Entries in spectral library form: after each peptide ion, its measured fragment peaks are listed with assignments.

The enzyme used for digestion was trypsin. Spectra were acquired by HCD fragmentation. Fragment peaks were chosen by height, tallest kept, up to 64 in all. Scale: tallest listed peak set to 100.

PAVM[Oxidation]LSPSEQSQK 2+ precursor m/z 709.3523
141.102 (4) <a2> / 147.112 (11) <y1> / 169.097 (11) <b2> / 176.099 (2) / 200.138 (2) /
211.774 (2) / 218.150 (2) / 226.154 (12) / 237.122 (12) / 244.165 (100) /
265.118 (18) / 268.165 (3) <b3> / 334.140 (30) / 352.151 (28) / 357.250 (4) /
378.189 (2) / 415.197 (3) <b4> / 419.227 (3) / 444.280 (8) / 447.225 (8) <VM[Oxidation]LS internal> /
461.249 (3) / 473.244 (3) <y4-NH3> / 691.408 (3) / 803.391 (15) <y7> / 890.420 (14) <y8> /
891.434 (3) / 1003.515 (4) <y9> / 1086.530 (3) / 1150.542 (4) <y10> / 1263.674 (3) /
1285.700 (3)
Conf.: 99%

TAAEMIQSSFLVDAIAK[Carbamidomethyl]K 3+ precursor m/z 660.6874
145.097 (92) <a2> / 147.113 (26) <y1> / 159.092 (34) / 169.097 (15) / 173.092 (100) <b2> /
175.119 (18) / 186.124 (67) / 187.144 (17) / 197.128 (7) / 201.087 (42) <AE internal> /
201.123 (8) / 214.118 (17) / 215.139 (23) / 217.137 (22) / 233.165 (14) /
240.133 (25) / 242.150 (17) <IQ internal> / 243.133 (8) / 244.130 (28) <b3> / 261.091 (14) <EM internal> /
272.124 (7) <AAE internal> / 304.130 (7) / 311.173 (7) / 332.127 (33) <AEM internal> / 332.230 (28) <y2> /
356.163 (7) / 373.179 (22) / 403.267 (45) <y3> / 445.212 (7) <AEMI internal> / 509.275 (16) /
513.280 (20) / 516.352 (23) <y4> / 587.388 (35) <y5> / 612.350 (28) / 617.304 (8) <b6> /
618.361 (9) <y11++> / 638.315 (21) / 646.265 (10) / 673.381 (18) <y12-H2O++> / 673.877 (29) <y12-NH3++> /
683.419 (7) / 702.415 (70) <y6> / 711.416 (30) / 751.402 (19) / 801.349 (8) /
801.480 (58) <y7> / 822.414 (20) / 849.377 (16) / 914.566 (37) <y8> / 933.507 (25) /
953.548 (26) / 978.521 (18) / 1006.524 (9) / 1061.637 (27) <y9> / 1106.592 (8) /
1107.562 (31) / 1148.672 (32) <y10> / 1150.676 (7) / 1235.690 (51) <y11> / 1249.564 (14) /
1346.742 (17) <y12-NH3> / 1347.725 (17) / 1363.749 (16) <y12> / 1364.758 (21) <y12 M+1>
Conf.: 85%